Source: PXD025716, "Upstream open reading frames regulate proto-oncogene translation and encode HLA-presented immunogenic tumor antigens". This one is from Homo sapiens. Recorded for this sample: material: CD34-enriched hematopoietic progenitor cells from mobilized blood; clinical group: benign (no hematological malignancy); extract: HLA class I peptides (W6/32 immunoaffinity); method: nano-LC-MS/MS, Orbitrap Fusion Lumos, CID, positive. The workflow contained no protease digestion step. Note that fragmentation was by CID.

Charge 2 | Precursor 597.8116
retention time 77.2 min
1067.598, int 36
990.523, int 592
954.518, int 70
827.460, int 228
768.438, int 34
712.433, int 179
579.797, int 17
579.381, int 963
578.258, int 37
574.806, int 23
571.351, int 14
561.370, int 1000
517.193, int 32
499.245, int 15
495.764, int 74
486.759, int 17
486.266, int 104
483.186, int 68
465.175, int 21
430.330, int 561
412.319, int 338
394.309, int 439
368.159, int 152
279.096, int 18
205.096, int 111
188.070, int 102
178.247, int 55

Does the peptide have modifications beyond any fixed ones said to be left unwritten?
No.

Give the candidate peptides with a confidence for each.
RVTEILDYW
Posterior probability: 0.99
Next best: none found

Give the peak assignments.
m/z 990.52: b8
m/z 827.46: b7
m/z 712.43: b6
m/z 368.16: y2
m/z 205.10: y1
m/z 486.27: b4
m/z 495.76: b8 2+
m/z 483.19: y3
m/z 578.26: y4-H2O
m/z 465.18: y3-H2O
m/z 486.76: b8-H2O 2+

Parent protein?
Conserved oligomeric Golgi complex subunit 4 (COG4, Q9H9E3), residues 741 to 749.

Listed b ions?
b4, b6, b7 and b8.

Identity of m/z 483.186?
m/z 483.186, ion y3, the last 3 residues (DYW), charge 1+.